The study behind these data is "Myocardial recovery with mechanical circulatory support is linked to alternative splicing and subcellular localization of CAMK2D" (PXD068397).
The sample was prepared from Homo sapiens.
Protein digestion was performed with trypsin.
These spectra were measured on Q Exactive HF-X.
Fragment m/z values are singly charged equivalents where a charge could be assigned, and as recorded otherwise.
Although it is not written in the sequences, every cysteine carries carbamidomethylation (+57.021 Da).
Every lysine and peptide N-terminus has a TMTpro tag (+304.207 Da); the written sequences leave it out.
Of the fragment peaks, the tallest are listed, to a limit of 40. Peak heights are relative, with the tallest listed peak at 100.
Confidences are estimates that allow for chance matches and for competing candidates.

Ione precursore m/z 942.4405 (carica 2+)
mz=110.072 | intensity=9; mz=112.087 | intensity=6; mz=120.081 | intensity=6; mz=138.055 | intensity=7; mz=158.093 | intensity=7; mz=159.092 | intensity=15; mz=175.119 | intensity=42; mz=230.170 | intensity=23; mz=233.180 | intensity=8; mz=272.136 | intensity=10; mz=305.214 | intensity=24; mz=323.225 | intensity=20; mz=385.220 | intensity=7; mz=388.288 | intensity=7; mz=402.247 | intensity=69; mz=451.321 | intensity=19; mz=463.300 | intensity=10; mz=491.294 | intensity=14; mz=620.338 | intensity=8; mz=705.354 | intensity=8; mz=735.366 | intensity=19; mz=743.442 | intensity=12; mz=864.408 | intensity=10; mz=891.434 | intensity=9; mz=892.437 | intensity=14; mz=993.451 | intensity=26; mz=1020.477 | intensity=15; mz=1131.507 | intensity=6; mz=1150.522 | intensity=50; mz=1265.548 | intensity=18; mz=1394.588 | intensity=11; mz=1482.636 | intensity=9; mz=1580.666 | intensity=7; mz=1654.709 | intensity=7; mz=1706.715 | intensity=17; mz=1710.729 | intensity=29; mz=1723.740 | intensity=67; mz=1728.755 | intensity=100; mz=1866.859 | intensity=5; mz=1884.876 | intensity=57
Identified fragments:
112.087: imm R-NH3
158.093: y(1)-NH3
159.092: imm W
175.119: y(1)
272.136: y(2)-NH3
305.214: whole tag
385.220: y(3)-NH3
402.247: y(3)
463.300: a(1)
491.294: b(1)
620.338: b(2)
705.354: y(6)
735.366: b(3)
864.408: b(4)
891.434: y(7)
993.451: b(5)
1020.477: y(8)
1131.507: y(9)-H2O
1482.636: b(9)
Match: WEDEEWSTDLNR
Confidence in the match: almost certain, 99%
Elemental formula: C76[13C]7H119N19[15N]2O29
Calculated mass: 1882.8658 Da
Precursor mass error: +0.3 ppm
Matched intensity: 39%
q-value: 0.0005
Protein match: Dysferlin (DYSF, O75923)
Precursor neutral mass: 1882.866 Da